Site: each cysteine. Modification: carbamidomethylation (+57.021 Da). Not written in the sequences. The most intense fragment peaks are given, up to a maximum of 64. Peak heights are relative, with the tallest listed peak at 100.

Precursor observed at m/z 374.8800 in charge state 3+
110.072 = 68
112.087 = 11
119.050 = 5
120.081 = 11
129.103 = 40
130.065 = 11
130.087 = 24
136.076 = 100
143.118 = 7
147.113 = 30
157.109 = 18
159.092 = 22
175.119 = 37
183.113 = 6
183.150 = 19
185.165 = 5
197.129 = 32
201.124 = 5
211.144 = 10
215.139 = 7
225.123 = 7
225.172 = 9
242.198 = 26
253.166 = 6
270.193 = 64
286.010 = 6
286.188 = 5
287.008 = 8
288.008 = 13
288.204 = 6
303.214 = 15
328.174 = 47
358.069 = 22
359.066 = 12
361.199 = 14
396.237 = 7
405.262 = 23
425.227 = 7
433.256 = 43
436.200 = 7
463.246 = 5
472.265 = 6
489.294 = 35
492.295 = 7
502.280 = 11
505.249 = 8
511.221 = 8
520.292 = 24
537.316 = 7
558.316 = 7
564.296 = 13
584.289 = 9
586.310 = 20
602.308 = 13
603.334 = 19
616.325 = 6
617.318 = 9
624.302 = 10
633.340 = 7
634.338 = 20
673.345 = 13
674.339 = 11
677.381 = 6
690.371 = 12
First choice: RLYSNWRK
Chance of being right: 90%
Formula: C51H79N17O12
Protein: FACT complex subunit SPT16 (SUPT16H, Q9Y5B9)
Residues: 16-23
Measured neutral mass: 1121.618 Da
Order not fixed by the main ion series: R1-L2
Peak labels: {"R-NH3 immonium": 112.087, "y(1)-H2O+": 129.103, "y(1)-NH3+": 130.087, "Y immonium": 136.076, "y(1)+": 147.113, "W immonium": 159.092, "a(2)+": 242.198, "b(2)-NH3+": 253.166, "b(2)+": 270.193, "y(2)-NH3+": 286.188, "y(2)+": 303.214, "a(3)+": 405.262, "b(3)+": 433.256, "y(3)-NH3+": 472.265, "y(3)+": 489.294, "a(4)+": 492.295, "b(4)-H2O+": 502.280, "b(4)+": 520.292, "y(4)-NH3+": 586.310, "y(4)+": 603.334, "b(5)-H2O+": 616.325, "b(5)+": 634.338, "y(5)-NH3+": 673.345, "y(5)+": 690.371}

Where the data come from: Species: Homo sapiens. Digestion enzyme: trypsin. Ions fragmented via HCD.